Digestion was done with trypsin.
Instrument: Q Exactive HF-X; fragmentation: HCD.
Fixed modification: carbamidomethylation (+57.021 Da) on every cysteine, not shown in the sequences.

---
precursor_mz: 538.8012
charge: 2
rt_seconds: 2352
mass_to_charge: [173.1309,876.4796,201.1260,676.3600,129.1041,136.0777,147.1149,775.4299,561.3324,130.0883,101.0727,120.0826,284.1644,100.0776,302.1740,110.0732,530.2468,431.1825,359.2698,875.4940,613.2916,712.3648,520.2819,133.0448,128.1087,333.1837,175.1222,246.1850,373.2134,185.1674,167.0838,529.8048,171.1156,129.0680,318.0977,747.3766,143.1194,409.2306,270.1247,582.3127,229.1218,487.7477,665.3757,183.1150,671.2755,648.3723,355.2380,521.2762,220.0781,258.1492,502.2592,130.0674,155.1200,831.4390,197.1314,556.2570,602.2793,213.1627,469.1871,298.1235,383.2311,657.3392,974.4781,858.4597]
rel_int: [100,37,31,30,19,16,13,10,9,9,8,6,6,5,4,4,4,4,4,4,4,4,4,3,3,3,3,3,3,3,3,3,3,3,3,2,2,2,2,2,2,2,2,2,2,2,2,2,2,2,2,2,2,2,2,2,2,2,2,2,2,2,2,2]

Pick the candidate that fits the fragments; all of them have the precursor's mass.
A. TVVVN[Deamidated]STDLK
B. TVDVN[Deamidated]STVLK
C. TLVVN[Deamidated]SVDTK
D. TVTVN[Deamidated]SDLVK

TVTVN[Deamidated]SDLVK, candidate D.

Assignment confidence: very high
Marked peaks:
129.10  y_1-H2O
130.09  y_1-NH3
147.11  y_1
173.13  a_2
183.12  b_2-H2O
185.17  int. LV-CO
201.13  b_2
213.16  int. LV
229.12  int. DL
246.19  y_2
284.16  b_3-H2O
302.17  b_3
318.10  int. N[Deamidated]SD
359.27  y_3
383.23  b_4-H2O
431.18  int. N[Deamidated]SDL
561.33  y_5
676.36  y_6
775.43  y_7
876.48  y_8